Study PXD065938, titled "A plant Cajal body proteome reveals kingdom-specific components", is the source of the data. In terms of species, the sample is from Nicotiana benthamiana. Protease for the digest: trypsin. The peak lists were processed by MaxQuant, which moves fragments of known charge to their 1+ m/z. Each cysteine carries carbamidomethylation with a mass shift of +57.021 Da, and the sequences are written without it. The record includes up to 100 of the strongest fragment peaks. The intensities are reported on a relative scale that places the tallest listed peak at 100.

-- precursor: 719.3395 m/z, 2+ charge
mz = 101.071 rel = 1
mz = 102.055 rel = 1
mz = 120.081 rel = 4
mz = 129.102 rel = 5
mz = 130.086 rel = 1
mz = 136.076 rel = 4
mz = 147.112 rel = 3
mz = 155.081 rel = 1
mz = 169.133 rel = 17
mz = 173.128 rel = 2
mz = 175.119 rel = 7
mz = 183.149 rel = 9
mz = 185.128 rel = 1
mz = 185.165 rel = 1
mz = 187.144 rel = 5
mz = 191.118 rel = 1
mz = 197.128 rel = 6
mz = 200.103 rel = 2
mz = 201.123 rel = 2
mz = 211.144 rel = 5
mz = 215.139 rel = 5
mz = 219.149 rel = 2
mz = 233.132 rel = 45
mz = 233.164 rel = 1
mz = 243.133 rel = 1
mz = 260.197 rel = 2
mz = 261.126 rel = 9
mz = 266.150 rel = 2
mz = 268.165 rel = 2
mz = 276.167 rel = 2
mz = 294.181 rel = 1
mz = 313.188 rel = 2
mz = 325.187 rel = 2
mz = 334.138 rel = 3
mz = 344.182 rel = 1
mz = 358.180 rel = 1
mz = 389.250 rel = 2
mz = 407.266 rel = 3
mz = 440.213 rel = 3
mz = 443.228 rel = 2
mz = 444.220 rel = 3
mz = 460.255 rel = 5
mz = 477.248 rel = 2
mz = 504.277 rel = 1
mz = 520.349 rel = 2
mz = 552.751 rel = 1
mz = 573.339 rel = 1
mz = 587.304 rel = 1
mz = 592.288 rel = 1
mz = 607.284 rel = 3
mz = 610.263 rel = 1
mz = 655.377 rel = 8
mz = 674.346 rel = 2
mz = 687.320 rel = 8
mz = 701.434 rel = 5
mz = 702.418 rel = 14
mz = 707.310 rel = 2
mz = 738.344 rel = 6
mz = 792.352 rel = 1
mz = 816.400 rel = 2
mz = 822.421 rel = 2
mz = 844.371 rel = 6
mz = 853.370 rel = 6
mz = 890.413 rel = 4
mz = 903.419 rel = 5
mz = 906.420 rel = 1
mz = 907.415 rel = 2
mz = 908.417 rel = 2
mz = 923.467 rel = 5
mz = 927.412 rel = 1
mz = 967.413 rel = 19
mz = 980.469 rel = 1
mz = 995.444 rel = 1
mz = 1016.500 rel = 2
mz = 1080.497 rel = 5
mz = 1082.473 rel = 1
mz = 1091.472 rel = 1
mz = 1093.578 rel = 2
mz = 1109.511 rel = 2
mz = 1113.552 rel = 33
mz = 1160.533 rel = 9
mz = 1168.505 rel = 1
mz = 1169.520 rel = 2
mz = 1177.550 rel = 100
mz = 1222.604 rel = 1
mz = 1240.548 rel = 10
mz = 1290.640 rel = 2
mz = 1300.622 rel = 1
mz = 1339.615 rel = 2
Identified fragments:
- y1, 175.119
- int. LP-CO, 183.149
- int. IT-CO, 187.144
- b2-CH4SO, 197.128
- int. LP, 211.144
- int. IT, 215.139
- a2, 233.132
- b2, 261.126
- y2, 276.167
- b3-CH4SO, 294.181
- int. PLN, 325.187
- b3, 358.180
- y3, 389.250
- b4-CH4SO, 407.266
- int. PLND, 440.213
- y4, 504.277
- y6-CH4SO, 674.346
- y6, 738.344
- y7, 853.370
- y8-CH4SO, 903.419
- y8, 967.413
- y9-CH4SO, 1016.500
- y9, 1080.497
- y10-CH4SO, 1113.552
- y10-NH3, 1160.533
- y10, 1177.550
- y11, 1290.640
Rank 1: M(ox)LPLNDSM(ox)DITR
Confidence: 99%
Modified residues: oxidation on M1 and oxidation on M8; Mass error: +0.3 ppm; Bond coverage: 10 of 11; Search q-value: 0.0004; Protein match: Nuclear pore complex protein ELYSa (NbELYSa, W6JJ86); Residues: 891-902; Order not shown by the fragments: S7-M8